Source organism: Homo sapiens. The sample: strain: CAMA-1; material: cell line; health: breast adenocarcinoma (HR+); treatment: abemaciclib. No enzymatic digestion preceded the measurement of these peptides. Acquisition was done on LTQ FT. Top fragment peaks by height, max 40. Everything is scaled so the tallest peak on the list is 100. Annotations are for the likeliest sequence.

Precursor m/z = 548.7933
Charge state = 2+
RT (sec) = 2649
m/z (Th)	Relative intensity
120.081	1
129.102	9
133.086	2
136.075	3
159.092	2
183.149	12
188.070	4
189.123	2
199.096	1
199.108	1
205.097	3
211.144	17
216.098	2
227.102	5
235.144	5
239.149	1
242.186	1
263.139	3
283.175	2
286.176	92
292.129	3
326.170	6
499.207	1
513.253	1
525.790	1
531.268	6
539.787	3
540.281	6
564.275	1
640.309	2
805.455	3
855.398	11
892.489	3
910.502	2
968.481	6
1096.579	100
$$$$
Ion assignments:
mz,ion
205.097,y1
292.129,y2
640.309,y5
855.398,y7
968.481,y8
242.186,b2
805.455,b7
892.489,b8
539.787,prec-H2O 2+
540.281,prec-NH3 2+
1096.579,prec
136.075,Imm-Y
159.092,Imm-W
Top candidate: KLSQKGYSW (prob. 90%)
Mods: none; Mass error: +0.7 ppm; Cleavages seen: 5 of 8; Source protein: Bcl-2-like protein 1 (BCL2L1, Q07817); Taxon: Homo sapiens